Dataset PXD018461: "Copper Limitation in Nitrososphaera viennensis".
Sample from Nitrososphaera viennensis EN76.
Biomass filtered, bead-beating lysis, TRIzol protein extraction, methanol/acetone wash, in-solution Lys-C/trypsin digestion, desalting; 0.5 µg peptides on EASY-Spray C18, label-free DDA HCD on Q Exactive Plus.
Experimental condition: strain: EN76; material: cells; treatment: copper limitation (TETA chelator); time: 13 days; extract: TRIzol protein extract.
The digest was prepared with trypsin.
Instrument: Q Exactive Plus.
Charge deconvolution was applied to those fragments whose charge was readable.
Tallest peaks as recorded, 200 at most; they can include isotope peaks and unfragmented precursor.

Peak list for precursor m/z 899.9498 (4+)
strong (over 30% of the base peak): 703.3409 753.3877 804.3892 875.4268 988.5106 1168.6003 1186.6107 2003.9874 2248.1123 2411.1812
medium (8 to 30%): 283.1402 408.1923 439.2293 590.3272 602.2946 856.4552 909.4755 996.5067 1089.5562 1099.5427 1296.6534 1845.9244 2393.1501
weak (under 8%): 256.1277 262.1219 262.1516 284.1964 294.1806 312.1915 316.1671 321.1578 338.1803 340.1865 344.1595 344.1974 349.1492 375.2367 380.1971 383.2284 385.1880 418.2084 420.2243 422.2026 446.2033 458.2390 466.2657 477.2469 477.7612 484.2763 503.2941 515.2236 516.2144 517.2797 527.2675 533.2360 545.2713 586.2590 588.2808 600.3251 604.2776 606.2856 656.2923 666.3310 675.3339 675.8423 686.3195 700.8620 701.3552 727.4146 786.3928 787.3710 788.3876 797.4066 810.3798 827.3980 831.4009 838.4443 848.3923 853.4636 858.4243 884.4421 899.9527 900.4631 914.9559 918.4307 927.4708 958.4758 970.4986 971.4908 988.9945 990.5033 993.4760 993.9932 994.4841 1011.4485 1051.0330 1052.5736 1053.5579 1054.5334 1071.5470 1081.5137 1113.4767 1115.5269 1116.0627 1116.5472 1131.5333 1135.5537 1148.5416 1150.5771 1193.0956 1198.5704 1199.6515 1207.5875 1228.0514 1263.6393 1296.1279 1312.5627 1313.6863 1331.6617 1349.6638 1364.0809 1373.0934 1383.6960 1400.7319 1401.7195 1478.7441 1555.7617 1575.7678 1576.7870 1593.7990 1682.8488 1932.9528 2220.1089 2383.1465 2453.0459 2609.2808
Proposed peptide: KKEMPLEPVFNSPGQYSAPFYPTIATTYTYR, very high
PTMs: none
Formula: C168H246N38O48S
Calculated monoisotopic mass: 3595.7697 Da
Mass error: +0.1 ppm
Bond coverage: 22 of 30
Source protein: Uncharacterized protein (NVIE_1457, A0A060HQ44)
Neutral mass: 3595.770 Da
Order not shown by the fragments: K1-M4, P5-L6, P8-V9, P13-Q15, Y30-R31
Ion assignments:
338.1803,y2
439.2293,y3
602.2946,y4
703.3409,y5
804.3892,y6
875.4268,y7
988.5106,y8
1089.5562,y9
1186.6107,y10
1349.6638,y11
675.3339,y11(2+)
1593.7990,y13
797.4066,y13(2+)
517.2797,b4
727.4146,b6
856.4552,b7
1052.5736,b9
1199.6515,b10
600.3251,b10(2+)
1313.6863,b11
1400.7319,b12
700.8620,b12(2+)
1682.8488,b15
1845.9244,b16
1932.9528,b17
2003.9874,b18
1051.0330,b19(2+)
2248.1123,b20
2411.1812,b21
2609.2808,b23
321.1578,y2-NH3
422.2026,y3-NH3
686.3195,y5-NH3
787.3710,y6-NH3
970.4986,y8-H2O
971.4908,y8-NH3
1071.5470,y9-H2O
1168.6003,y10-H2O
1331.6617,y11-H2O
666.3310,y11-H2O(2+)
1478.7441,y12-H2O
1575.7678,y13-H2O
788.3876,y13-H2O(2+)
838.4443,b7-H2O
420.2243,b7-NH3(2+)
1296.6534,b11-NH3
1383.6960,b12-NH3
914.9559,b16-NH3(2+)
958.4758,b17-NH3(2+)
993.9932,b18-NH3(2+)
2393.1501,b21-H2O
1296.1279,b23-H2O(2+)
2220.1089,a20
899.9527,precursor(4+)
256.1277,int SAP
283.1402,int PGQ
294.1806,int PTI-H2O
312.1915,int PTI
316.1671,int APF
340.1865,int PLE
344.1974,int PVF
349.1492,int FNS
383.2284,int PTIA
408.1923,int PFY
446.2033,int FNSP
458.2390,int PVFN
484.2763,int PTIAT
533.2360,int PGQYS
545.2713,int PVFNS